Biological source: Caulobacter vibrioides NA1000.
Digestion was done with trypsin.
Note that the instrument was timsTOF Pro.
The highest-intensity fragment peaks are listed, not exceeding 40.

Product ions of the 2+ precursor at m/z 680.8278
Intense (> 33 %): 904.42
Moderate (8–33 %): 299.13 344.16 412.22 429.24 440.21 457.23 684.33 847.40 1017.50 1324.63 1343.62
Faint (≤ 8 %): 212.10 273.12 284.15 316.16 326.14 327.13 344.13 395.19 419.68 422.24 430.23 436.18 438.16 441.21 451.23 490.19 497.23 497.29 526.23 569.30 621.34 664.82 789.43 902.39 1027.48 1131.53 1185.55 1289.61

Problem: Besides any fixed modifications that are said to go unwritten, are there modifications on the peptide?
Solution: Modifications to report: none.

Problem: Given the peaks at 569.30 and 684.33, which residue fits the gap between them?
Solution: With a residue mass of 115.03, aspartate (D) matches the gap of 115.03.

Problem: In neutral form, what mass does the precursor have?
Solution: 1359.641 Da; that is (m/z − 1.00728) times 2.

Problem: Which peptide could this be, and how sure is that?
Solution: ASANIGYDFGFAK
Match probability: 99%

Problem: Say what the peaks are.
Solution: y4 (422.24); y5 (569.30); y6 (684.33); y7 (847.40); y8 (904.42); y9 (1017.50); y10 (1131.53); y12 (1289.61); b4 (344.16); b5 (457.23); y11-NH3 (1185.55); b3-H2O (212.10); b4-NH3 (327.13); b5-NH3 (440.21); b6-NH3 (497.23); a5 (429.24); internal-SAN (273.12)

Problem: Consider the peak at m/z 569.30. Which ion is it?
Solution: The ion at m/z 569.30 is y5, corresponding to the last 5 residues (FGFAK), charge 1+.

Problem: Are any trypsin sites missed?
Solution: No missed sites.

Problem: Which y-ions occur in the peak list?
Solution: y4, y5, y6, y7, y8, y9, y10 and y12.

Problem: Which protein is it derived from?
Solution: TonB-dependent receptor (CCNA_02048, A0A0H3C9P0), residues 305 to 317.